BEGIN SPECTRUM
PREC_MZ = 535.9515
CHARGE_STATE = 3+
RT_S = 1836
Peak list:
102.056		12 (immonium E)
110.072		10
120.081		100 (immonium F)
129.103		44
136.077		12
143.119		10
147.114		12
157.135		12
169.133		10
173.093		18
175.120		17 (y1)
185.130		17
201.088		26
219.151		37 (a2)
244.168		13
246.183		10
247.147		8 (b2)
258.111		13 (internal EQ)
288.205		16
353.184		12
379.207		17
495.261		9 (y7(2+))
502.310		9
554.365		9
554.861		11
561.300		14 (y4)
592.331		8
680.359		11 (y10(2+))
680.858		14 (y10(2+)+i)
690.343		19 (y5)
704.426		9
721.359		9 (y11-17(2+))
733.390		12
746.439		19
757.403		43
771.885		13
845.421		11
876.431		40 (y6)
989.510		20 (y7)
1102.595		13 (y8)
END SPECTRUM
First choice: FVEQLLWEEEKR
Conf.: 0.99
Monoisotopic mass: 1604.8199 Da
Error: +8.0 ppm
Intensity explained: 47%
Order not shown by the fragments: F1-V2, E3-Q4, E9-K11

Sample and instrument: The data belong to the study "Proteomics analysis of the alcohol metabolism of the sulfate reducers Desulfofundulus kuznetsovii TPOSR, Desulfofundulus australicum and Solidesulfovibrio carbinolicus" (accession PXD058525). Digestion enzyme: trypsin. Run on Orbitrap Exploris 480, fragmented with HCD.